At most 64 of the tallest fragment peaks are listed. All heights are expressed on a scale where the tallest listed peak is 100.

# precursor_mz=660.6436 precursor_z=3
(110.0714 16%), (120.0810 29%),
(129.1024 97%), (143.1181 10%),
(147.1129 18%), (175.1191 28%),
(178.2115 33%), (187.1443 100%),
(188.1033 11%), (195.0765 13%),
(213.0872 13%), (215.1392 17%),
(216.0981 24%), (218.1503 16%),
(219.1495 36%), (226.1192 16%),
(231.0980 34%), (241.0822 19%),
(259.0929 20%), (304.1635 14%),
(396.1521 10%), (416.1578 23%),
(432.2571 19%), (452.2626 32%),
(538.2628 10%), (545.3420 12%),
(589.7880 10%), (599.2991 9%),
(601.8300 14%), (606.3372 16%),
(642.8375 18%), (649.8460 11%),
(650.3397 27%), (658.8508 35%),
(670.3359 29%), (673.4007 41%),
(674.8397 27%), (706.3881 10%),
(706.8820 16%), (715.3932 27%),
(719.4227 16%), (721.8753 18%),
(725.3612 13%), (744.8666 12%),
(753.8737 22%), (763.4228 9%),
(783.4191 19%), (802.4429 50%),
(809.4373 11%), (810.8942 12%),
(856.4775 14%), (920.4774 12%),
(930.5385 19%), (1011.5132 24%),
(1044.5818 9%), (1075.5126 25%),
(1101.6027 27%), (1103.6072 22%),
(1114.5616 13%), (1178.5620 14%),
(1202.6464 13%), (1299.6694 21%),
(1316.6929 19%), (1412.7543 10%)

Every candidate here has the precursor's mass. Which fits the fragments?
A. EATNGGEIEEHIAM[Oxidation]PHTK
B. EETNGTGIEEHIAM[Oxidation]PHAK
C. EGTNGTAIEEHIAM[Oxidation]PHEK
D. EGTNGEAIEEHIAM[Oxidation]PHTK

EETNGTGIEEHIAM[Oxidation]PHAK, choice B. Counting the matched b and y ions gives 1 for A, 14 for B, 1 for C and 1 for D.

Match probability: 0.99
Fragment assignments: 110.07 [immonium H], 129.10 [y1-H2O], 147.11 [y1], 216.10 [GTG internal], 218.15 [y2], 231.10 [a2], 241.08 [b2-H2O], 259.09 [b2], 396.15 [EEH internal], 452.26 [y4], 589.79 [y10^2], 599.30 [y5], 606.34 [y6-CH4SO], 642.84 [y12-CH4SO^2], 670.34 [y6], 674.84 [y12^2], 719.42 [y7-CH4SO], 721.88 [y14-CH4SO^2], 725.36 [y13^2], 744.87 [y14-H2O^2], 753.87 [y14^2], 783.42 [y7], 810.89 [y15^2], 856.48 [y8-CH4SO], 920.48 [y8], 1114.56 [y10-CH4SO], 1178.56 [y10]